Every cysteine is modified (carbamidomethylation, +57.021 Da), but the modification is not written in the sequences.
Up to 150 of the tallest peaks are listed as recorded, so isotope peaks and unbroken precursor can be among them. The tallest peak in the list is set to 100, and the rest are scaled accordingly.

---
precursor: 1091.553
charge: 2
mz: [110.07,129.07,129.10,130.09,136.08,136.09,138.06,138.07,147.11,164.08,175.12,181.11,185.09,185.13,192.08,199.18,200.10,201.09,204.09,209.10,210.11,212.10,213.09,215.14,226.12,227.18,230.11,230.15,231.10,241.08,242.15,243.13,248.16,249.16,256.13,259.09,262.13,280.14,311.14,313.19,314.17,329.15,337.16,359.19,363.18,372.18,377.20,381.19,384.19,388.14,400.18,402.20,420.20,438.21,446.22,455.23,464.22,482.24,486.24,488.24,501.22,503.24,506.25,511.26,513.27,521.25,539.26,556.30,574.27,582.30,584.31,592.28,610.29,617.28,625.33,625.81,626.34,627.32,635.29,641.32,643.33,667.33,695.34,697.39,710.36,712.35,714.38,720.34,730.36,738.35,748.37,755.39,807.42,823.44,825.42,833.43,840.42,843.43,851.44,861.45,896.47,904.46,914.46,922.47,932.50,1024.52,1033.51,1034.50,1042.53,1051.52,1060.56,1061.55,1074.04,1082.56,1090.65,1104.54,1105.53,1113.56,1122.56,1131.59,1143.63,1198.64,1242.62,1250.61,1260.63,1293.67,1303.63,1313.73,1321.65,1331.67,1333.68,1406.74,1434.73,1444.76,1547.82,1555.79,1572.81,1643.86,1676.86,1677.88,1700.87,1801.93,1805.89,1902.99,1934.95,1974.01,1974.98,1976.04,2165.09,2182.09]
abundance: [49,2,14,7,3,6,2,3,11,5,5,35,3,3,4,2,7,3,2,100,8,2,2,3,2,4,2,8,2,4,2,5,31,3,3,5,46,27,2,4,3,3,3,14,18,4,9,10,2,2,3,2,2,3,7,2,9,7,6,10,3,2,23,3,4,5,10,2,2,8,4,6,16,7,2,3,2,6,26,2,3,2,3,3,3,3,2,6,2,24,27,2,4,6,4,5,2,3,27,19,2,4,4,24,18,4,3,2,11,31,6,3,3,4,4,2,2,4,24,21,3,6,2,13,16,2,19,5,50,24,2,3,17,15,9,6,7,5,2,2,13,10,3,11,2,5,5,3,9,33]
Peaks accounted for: 147.11 is y1; 248.16 is y2; 377.20 is y3; 506.25 is y4; 635.29 is y5; 748.37 is y6; 861.45 is y7; 932.50 is y8; 1060.56 is y9; 1131.59 is y10; 1260.63 is y11; 1331.67 is y12; 1444.76 is y13; 1572.81 is y14; 1643.86 is y15; 1700.87 is y16; 1801.93 is y17; 1974.01 is y19; 209.10 is b2; 280.14 is b3; 381.19 is b4; 482.24 is b5; 539.26 is b6; 610.29 is b7; 738.35 is b8; 851.44 is b9; 922.47 is b10; 1051.52 is b11; 1122.56 is b12; 1250.61 is b13; 625.81 is b13^2; 1321.65 is b14; 1434.73 is b15; 1547.82 is b16; 1676.86 is b17; 1805.89 is b18; 1934.95 is b19; 129.10 is y1-H2O; 130.09 is y1-NH3; 230.15 is y2-H2O; 359.19 is y3-H2O; 488.24 is y4-H2O; 617.28 is y5-H2O; 730.36 is y6-H2O; 1242.62 is y11-H2O; 1555.79 is y14-NH3; 262.13 is b3-H2O; 363.18 is b4-H2O; 464.22 is b5-H2O; 521.25 is b6-H2O; 592.28 is b7-H2O; 720.34 is b8-H2O; 833.43 is b9-H2O; 904.46 is b10-H2O; 1033.51 is b11-H2O; 1104.54 is b12-H2O; 1303.63 is b14-H2O; 181.11 is a2; 511.26 is a6; 582.30 is a7; 710.36 is a8; 823.44 is a9; 1406.74 is a15; 1082.56 is prec-H2O^2; 2182.09 is prec; 129.07 is int GA; 185.13 is int LA; 199.18 is int LL-CO; 200.10 is int AQ; 201.09 is int AE; 212.10 is int TGA-H2O; 213.09 is int ET-H2O; 215.14 is int LE-CO; 227.18 is int LL; 230.11 is int TGA; 231.10 is int ET; 241.08 is int EE-H2O; 242.15 is int QL; 243.13 is int LE; 259.09 is int EE; 311.14 is int EAQ-H2O; 313.19 is int AQL; 314.17 is int LAE; 329.15 is int EAQ; 372.18 is int LEE; 388.14 is int EEE; 400.18 is int AEAQ; 501.22 is int LEEE; 110.07 is H immonium; 210.11 is b2+i; 249.16 is y2+i; 1677.88 is b17+i
Suggested sequence: HAATTGAQLAEAQALLEEETK
Confidence in the match: secure, 99%
Explained intensity: 84%
Backbone bonds with an ion: 19 of 20
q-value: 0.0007
From protein: LOW QUALITY PROTEIN: myosin heavy chain, non-muscle (LOC118264677, A0A9R0E7Q1)
Organism: Spodoptera frugiperda
Neutral mass: 2181.091 Da

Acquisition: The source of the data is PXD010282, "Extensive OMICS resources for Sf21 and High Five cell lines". Species in the dataset: Spodoptera frugiperda and Trichoplusia ni. Conditions of this sample: strain: Sf21; material: cells; extract: tryptic peptides, high pH reversed-phase prefractionated; method: MaxQuant Andromeda peak list, HCD FTMS. The digest was prepared with trypsin. The software merged each recognised isotope cluster into one peak at charge 1.